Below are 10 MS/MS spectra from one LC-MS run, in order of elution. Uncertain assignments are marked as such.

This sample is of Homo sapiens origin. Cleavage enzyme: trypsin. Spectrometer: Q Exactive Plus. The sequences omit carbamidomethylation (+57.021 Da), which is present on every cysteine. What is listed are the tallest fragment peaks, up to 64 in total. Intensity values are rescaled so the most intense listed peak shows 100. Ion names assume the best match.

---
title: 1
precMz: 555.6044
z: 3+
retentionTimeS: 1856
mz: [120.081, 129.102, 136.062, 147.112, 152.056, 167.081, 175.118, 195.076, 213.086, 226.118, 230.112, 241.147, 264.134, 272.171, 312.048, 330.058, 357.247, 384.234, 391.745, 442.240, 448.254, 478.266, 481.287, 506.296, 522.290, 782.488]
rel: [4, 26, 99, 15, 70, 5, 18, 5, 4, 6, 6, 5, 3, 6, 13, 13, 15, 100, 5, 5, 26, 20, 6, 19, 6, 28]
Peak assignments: y1-H2O (129.102), y1 (147.112), b4²⁺ (241.147), y3 (357.247), b3 (384.234), b4 (481.287)
Best candidate: RINPPSSGGTSSS[Phospho]PIK
ID confidence: 40%
Runners-up: RINPPS[Phospho]SGGTSSSPIK [10%]; RINPPSS[Phospho]GGTSSSPIK [10%]; RINPPSSGGTS[Phospho]SSPIK [10%]; other [30%]
These differ only in where the modification sits.

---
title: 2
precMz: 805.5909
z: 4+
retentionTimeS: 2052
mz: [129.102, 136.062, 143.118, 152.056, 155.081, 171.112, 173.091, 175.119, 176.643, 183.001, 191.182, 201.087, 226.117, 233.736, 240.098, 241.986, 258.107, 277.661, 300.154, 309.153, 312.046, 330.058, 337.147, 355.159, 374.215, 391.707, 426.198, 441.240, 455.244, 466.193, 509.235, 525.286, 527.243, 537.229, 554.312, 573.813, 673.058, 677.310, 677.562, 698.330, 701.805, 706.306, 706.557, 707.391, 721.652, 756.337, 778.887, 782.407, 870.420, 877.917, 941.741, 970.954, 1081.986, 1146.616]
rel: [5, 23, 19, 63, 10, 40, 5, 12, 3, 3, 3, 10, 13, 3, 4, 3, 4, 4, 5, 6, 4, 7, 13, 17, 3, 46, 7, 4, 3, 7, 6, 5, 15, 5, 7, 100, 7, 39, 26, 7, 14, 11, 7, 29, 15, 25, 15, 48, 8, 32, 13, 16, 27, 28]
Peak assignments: a2 (143.118), int PG (155.081), b2 (171.112), int AT (173.091), y1 (175.119), int AE (201.087), int PGA (226.117), int GAE-H2O (240.098), int GAE (258.107), y4²⁺ (277.661), b3 (300.154), int AEPG (355.159), y6²⁺ (391.707), int PGAEA (426.198), y7²⁺ (441.240), y9²⁺ (525.286), int PGAEAT (527.243), y4 (554.312), y10²⁺ (573.813), y14²⁺ (778.887), y6 (782.407), y16-H3PO4²⁺ (877.917), y18-H3PO4²⁺ (970.954), y10 (1146.616)
Best candidate: VAEPGAEATS[Phospho]STGEES[Phospho]GSEHPPAVPMHNKR
ID confidence: 30%
Runners-up: VAEPGAEATSS[Phospho]TGEES[Phospho]GSEHPPAVPMHNKR [20%]; VAEPGAEAT[Phospho]SSTGEES[Phospho]GSEHPPAVPMHNKR [15%]; VAEPGAEATSST[Phospho]GEES[Phospho]GSEHPPAVPMHNKR [10%]; other [25%]
These differ only in where the modification sits.

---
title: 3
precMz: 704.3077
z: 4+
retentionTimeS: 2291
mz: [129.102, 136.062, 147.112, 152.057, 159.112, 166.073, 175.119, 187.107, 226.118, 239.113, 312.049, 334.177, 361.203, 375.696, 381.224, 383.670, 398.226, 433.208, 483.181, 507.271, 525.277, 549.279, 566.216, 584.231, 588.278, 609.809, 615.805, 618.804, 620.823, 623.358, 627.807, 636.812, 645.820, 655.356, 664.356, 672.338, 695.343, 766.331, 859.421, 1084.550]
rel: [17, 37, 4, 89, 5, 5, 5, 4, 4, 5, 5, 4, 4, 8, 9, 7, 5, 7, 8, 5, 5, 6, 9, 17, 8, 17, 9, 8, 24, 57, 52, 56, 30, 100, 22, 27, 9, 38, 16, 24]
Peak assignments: y1-H2O (129.102), y1 (147.112), y4-NH3²⁺ (226.118), b2 (239.113), y7²⁺ (375.696), y3 (381.224), b7-H3PO4²⁺ (383.670), b8-H3PO4²⁺ (433.208), b4 (483.181), y5-H2O (507.271), y5 (525.277), b5-H2O (566.216), b5 (584.231), b7-H3PO4 (766.331), y11-H3PO4 (1084.550)
Best candidate: HTEDTIS[Phospho]VASSLHSSPPAS[Phospho]PQGSPHK
ID confidence: 45%
Runners-up: HTEDTIS[Phospho]VASSLHSS[Phospho]PPASPQGSPHK [15%]; HTEDTISVASSLHSS[Phospho]PPAS[Phospho]PQGSPHK [5%]; other [35%]
These differ only in where the modification sits.

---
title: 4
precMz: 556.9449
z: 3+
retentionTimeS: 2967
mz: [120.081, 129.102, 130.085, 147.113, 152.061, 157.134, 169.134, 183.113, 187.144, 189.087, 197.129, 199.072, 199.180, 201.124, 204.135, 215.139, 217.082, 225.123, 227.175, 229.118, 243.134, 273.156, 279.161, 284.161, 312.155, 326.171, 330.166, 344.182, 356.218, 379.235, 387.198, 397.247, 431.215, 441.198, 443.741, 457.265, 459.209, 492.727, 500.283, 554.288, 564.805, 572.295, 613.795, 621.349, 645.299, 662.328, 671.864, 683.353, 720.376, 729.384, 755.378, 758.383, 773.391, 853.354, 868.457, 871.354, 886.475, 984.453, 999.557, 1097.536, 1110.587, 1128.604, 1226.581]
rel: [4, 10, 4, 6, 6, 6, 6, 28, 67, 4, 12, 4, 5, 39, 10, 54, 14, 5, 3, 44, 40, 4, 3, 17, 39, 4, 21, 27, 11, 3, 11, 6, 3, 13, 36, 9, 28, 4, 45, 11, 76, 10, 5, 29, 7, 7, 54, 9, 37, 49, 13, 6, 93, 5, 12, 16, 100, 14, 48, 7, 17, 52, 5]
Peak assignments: y1-H2O (129.102), y1-NH3 (130.085), y1 (147.113), int TI-CO (187.144), int DT-CO (189.087), int TI-H2O (197.129), int DT-H2O (199.072), int II-CO (199.180), a2 (201.124), y2 (204.135), int TI (215.139), int DT (217.082), int IE-H2O (225.123), int II (227.175), b2 (229.118), int IE (243.134), y3-H3PO4 (273.156), y5-H3PO4²⁺ (279.161), b3-H2O (312.155), int TIE-H2O (326.171), b3 (330.166), int TIE (344.182), int IEI (356.218), y7-H3PO4²⁺ (387.198), y8-H3PO4²⁺ (443.741), int TIEI (457.265), int DTIE (459.209), y8²⁺ (492.727), y9-H3PO4²⁺ (500.283), b5-H2O (554.288), y10-H3PO4²⁺ (564.805), b5 (572.295), y10²⁺ (613.795), y11-H3PO4²⁺ (621.349), y13-H3PO4²⁺ (729.384), y7-H3PO4 (773.391), y7-H2O (853.354), y8-H3PO4 (886.475), y8 (984.453), y9-H3PO4 (999.557), y9 (1097.536), y10-H3PO4 (1128.604), y10 (1226.581)
Best candidate: IDTIEIITDRQS[Phospho]GK
ID confidence: 95%

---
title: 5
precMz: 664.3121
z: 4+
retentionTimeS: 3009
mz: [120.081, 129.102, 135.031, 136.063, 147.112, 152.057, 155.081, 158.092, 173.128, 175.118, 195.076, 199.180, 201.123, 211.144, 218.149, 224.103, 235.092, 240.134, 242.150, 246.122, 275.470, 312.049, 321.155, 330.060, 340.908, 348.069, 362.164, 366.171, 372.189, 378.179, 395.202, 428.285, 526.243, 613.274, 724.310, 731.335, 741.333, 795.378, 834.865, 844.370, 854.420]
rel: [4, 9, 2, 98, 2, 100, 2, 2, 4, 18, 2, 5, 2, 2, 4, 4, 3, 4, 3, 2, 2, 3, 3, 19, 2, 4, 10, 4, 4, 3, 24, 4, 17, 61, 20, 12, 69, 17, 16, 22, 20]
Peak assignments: y1-NH3 (158.092), int SI-CO (173.128), y1 (175.118), int SI (201.123), b2-H2O (240.134), int IQ (242.150), y2-NH3 (321.155), y6-H2O²⁺ (362.164), b3 (372.189), y3-NH3 (378.179), y3 (395.202), y4 (526.243), y5 (613.274), y6-NH3 (724.310), y6 (741.333), b14-H3PO4²⁺ (795.378), b14²⁺ (844.370), y7 (854.420)
Best candidate: KENNS[Phospho]PEHLKDEVSIIQSMGYR
ID confidence: 80%
Runners-up: KENNSPEHLKDEVS[Phospho]IIQSMGYR [10%]
These differ only in where the modification sits.

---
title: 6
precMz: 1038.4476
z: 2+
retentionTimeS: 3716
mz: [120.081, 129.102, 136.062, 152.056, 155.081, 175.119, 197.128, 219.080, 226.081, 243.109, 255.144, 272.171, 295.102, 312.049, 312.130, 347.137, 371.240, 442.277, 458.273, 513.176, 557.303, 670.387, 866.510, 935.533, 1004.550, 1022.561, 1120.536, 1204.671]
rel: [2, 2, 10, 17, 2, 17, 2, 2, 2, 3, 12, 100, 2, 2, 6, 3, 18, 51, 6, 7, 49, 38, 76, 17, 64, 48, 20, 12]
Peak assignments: y1 (175.119), int PV (197.128), int MS (219.080), int NQ (243.109), y2-NH3 (255.144), y2 (272.171), b4 (347.137), y3 (371.240), y4 (442.277), y5 (557.303), y6 (670.387), y8 (866.510), y9-H3PO4 (935.533), y10-H3PO4 (1022.561), y10 (1120.536)
Best candidate: AGMSS[Phospho]NQSISS[Phospho]PVLDAVPR
ID confidence: 70%
Runners-up: AGMSSNQS[Phospho]ISS[Phospho]PVLDAVPR [25%]; AGMS[Phospho]SNQSISS[Phospho]PVLDAVPR [5%]
These differ only in where the modification sits.

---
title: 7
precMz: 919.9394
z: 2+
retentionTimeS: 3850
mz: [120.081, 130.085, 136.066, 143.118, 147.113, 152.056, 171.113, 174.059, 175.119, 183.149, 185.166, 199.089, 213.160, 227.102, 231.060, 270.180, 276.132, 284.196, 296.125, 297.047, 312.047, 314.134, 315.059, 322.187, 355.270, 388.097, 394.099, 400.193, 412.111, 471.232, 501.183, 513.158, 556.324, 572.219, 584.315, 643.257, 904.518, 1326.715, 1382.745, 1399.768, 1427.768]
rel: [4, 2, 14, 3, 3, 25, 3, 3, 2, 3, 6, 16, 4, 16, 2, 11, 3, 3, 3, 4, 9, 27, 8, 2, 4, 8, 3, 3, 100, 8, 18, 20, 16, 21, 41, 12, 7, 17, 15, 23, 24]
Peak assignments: imm. F (120.081), int LG-CO (143.118), int LG (171.113), int PE (227.102), int FQ (276.132), y2-H2O (297.047), y3-H3PO4 (314.134), y2 (315.059), y3-H2O (394.099), b3 (400.193), y3 (412.111), b4 (471.232), y4 (513.158), b5 (584.315), b12 (1326.715), a13 (1399.768), b13 (1427.768)
Best candidate: RNEALPVTLGFQTPES[Phospho]
ID confidence: 90%

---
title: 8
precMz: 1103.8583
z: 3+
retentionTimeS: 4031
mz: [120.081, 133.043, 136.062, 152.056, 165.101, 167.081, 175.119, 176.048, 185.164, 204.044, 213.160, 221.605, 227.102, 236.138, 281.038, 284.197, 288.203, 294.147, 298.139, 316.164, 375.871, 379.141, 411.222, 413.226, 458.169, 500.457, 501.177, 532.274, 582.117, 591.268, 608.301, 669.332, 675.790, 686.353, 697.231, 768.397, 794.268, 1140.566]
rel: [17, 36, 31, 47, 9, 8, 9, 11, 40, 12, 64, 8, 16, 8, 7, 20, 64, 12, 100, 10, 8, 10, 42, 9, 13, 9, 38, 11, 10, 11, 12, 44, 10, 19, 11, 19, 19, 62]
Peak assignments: imm. F (120.081), imm. C(cam) (133.043), y1 (175.119), a2 (185.164), b2 (213.160), b3 (284.197), y2 (288.203), int PFA (316.164), int AFC (379.141), y4 (532.274), y5 (669.332), y6 (768.397), y10 (1140.566)
Best candidate: LVAFCPFAS[Phospho]SQVALENANAVSEGVVHEDLR
ID confidence: 45%
Runners-up: LVAFCPFASS[Phospho]QVALENANAVSEGVVHEDLR [40%]; other [15%]
These differ only in where the modification sits.

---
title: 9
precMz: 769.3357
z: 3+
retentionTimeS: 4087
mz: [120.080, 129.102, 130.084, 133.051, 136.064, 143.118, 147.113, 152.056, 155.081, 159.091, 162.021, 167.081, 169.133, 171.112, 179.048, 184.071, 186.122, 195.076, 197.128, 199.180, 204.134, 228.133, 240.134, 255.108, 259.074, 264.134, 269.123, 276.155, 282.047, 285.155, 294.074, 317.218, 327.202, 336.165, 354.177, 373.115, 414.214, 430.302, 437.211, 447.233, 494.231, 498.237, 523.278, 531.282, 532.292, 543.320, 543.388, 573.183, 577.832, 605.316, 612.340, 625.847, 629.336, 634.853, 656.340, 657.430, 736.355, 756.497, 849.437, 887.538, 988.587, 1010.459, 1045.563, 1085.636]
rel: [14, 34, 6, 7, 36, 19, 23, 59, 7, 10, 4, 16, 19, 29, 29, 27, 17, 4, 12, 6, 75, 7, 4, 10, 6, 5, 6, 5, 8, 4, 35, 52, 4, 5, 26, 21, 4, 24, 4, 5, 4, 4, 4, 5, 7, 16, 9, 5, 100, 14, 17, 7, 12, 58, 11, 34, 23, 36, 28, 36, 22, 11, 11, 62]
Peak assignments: y1-H2O (129.102), y1-NH3 (130.084), y1 (147.113), b2-CH4SO (195.076), b2 (259.074), y2 (276.155), b3 (373.115), y9²⁺ (523.278), b5-H3PO4 (573.183), y5 (605.316), y6 (736.355), y7 (849.437), y9 (1045.563)
Best candidate: [Gln->pyro-Glu]-QM[Oxidation]NMS[Phospho]PPPGNAGPVIMSIEEK
ID confidence: 90%

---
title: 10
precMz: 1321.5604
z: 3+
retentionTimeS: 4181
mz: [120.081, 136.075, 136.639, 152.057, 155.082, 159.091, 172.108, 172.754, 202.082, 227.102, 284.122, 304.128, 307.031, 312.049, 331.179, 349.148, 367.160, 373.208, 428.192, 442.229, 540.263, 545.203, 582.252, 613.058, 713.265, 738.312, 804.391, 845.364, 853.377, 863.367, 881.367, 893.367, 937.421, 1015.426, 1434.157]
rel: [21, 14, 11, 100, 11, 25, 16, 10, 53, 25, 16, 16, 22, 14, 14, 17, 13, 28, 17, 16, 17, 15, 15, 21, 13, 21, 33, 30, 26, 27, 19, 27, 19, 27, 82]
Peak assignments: imm. F (120.081), imm. Y (136.075), imm. W (159.091), b2 (202.082), int PAD (284.122), b3 (349.148), y3 (373.208), y4-H3PO4 (442.229), y6 (738.312), y15-H3PO4²⁺ (853.377), b9-H2O (863.367), b9 (881.367), y15-H2O²⁺ (893.367)
Best candidate: SNFSSGPGFPEYGYPADTVWPAMEQVS[Phospho]SRPTS[Phospho]PEK
ID confidence: 25%
Runners-up: SNFSSGPGFPEYGYPADTVWPAMEQVSS[Phospho]RPTS[Phospho]PEK [20%]; other [55%]
These differ only in where the modification sits.